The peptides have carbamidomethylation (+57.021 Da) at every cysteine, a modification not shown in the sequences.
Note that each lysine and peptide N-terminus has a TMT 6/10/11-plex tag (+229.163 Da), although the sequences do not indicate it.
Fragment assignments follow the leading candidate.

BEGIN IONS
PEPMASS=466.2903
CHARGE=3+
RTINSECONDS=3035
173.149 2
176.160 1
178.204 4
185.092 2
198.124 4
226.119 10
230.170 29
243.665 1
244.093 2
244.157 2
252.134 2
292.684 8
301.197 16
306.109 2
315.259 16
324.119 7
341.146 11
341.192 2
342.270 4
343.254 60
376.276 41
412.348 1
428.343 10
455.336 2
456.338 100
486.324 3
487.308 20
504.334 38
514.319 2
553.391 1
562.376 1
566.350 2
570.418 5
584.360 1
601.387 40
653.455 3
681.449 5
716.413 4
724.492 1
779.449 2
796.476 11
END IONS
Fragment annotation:
* 376.276 = y1
* 504.334 = y2
* 601.387 = y3
* 301.197 = y3 2+
* 716.413 = y4
* 343.254 = b1
* 456.338 = b2
* 553.391 = b3
* 681.449 = b4
* 796.476 = b5
* 486.324 = y2-H2O
* 487.308 = y2-NH3
* 244.157 = y2-NH3 2+
* 584.360 = y3-NH3
* 292.684 = y3-NH3 2+
* 779.449 = b5-NH3
* 315.259 = a1
* 428.343 = a2
* 653.455 = a4
* 198.124 = internal-PQ-CO
* 226.119 = internal-PQ
* 244.093 = internal-QD
* 341.146 = internal-PQD
* 230.170 = intact tag
Interpretation: LLPQDPQK, very strong
Mods: only the fixed ones | Precursor error: -0.1 ppm | Matched intensity: 92% | Backbone bonds with an ion: 7 of 7 | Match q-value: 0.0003 | Source protein: Maleylacetoacetate isomerase (Gstz1, Q9WVL0) | Measured neutral mass: 1395.849 Da

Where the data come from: The sample under study is from Mus musculus. Recorded for this sample: run type: fraction series; material: liver; genotype: Hlcs floxed; time: 24 h fasted; tmt mix: eGFP-injected control and iCre-injected Hlcs liver knockout; fraction: 8. enzyme=trypsin. Spectra from Orbitrap Fusion Lumos, fragmentation method HCD.